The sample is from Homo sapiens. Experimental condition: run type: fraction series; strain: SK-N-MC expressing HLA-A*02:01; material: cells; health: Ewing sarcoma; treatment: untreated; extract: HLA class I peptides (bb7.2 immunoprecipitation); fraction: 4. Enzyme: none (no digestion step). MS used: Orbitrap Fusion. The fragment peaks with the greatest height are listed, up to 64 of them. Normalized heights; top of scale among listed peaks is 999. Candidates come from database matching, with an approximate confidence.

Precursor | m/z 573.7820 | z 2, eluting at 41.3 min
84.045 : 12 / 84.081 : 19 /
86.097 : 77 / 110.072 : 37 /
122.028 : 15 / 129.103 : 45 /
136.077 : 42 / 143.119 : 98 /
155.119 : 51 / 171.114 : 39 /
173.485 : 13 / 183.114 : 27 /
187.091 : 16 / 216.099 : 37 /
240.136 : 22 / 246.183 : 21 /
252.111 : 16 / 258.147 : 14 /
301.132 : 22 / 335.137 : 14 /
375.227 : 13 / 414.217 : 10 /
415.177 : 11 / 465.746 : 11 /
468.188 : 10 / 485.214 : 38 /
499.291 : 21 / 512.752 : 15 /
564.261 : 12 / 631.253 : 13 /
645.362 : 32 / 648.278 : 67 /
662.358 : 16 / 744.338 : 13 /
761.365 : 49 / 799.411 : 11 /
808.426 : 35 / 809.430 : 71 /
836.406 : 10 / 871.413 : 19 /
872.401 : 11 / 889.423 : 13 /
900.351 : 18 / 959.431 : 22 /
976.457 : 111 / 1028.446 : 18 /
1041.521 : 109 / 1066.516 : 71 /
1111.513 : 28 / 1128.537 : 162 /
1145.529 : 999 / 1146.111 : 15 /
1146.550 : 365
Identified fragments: 485.214 y4, 648.278 y5 +Y, 761.365 y6 +L, 889.423 y7 +Q, 976.457 y8 +S, 171.114 b2 +GL, 258.147 b3 +S, 499.291 b5 +QL, 662.358 b6 +Y, 799.411 b7 +H, 1041.521 b9 +NQ, 216.099 y2-18, 468.188 y4-17, 631.253 y5-17, 744.338 y6-17, 871.413 y7-18, 872.401 y7-17, 959.431 y8-17, 240.136 b3-18, 512.752 b9-17^2, 143.119 a2, 414.217 int. LYH, 415.177 int. YHN, 84.045 immonium Q-17, 86.097 immonium L/I, 110.072 immonium H, 136.077 immonium Y
Best candidate: GLSQLYHNQS
Assignment confidence: 0.99
Modified residues: none | Monoisotopic mass: 1145.5465 Da | Share of listed intensity explained: 31% | Cleavages seen: 7 of 9 | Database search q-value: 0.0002 | From protein: Eukaryotic translation initiation factor 4 gamma 2 (EIF4G2, P78344) | Position in protein: 434-443 | Stretches of unproven order: G1-L2, N8-Q9